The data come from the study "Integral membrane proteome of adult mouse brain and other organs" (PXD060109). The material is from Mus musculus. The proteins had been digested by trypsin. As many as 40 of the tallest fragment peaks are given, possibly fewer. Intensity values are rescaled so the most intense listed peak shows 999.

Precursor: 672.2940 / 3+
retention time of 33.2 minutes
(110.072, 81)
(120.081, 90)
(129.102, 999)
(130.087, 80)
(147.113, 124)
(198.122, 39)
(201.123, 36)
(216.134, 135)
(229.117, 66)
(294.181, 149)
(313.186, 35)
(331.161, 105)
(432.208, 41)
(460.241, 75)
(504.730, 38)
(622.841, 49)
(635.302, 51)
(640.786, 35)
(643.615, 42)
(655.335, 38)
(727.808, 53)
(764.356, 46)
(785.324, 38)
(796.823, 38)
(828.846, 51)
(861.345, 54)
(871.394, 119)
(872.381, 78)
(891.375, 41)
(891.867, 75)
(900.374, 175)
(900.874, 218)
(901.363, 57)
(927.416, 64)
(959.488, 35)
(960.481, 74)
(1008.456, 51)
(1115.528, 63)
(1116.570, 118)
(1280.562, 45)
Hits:
  SKGSSNC(pam)GGGTHGYNNEFK (prob. 0.40)
Peak assignments:
* 147.113 = y(1)
* 294.181 = y(2)
* 871.394 = y(7)
* 1008.456 = y(8)
* 504.730 = y(8)^2
* 1280.562 = y(12)
* 640.786 = y(12)^2
* 727.808 = y(13)^2
* 900.374 = y(17)^2
* 216.134 = b(2)
* 796.823 = b(16)^2
* 861.345 = b(17)^2
* 129.102 = y(1)-H2O
* 130.087 = y(1)-NH3
* 891.375 = y(17)-H2O^2
* 891.867 = y(17)-NH3^2
* 198.122 = b(2)-H2O
* 110.072 = immonium H
* 120.081 = immonium F
* 900.874 = y(17)^2 M+1